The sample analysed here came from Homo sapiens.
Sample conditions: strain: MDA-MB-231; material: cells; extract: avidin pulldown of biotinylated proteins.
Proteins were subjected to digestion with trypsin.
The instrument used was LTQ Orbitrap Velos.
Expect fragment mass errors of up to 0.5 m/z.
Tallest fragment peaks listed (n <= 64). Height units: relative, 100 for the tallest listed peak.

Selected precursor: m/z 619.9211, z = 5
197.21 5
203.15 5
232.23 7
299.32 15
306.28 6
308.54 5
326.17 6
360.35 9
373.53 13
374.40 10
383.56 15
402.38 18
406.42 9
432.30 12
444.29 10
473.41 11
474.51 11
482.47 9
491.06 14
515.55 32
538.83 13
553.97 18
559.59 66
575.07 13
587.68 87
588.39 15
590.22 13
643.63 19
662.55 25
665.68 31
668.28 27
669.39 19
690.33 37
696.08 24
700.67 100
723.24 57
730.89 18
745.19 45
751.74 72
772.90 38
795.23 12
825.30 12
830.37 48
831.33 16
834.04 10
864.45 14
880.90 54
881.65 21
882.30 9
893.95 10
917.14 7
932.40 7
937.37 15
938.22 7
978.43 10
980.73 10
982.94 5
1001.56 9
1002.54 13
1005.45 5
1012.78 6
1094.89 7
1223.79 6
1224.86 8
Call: [+57.0215]-LQVEHTVTEEITDVDLVHAQIHVAEGR
Confidence in the match: 30%
Next best: LQVEH[+57.0215]TVTEEITDVDLVHAQIHVAEGR 15%; LQVE[+57.0215]HTVTEEITDVDLVHAQIHVAEGR 15%
Localization is not certain.
Precursor neutral mass: 3094.569 Da
Annotated peaks (first sequence): 232.23 [y2], 432.30 [y4], 668.28 [y6], 491.06 [y9^2+], 559.59 [y10^2+], 665.68 [y12^2+], 723.24 [y13^2+], 482.47 [y13^3+], 772.90 [y14^2+], 515.55 [y14^3+], 830.37 [y15^2+], 553.97 [y15^3+], 880.90 [y16^2+], 587.68 [y16^3+], 1001.56 [y18^2+], 745.19 [y20^3+], 299.32 [b2], 383.56 [b6^2+], 864.45 [b7], 1223.79 [b10], 937.37 [y17^2+ or a8]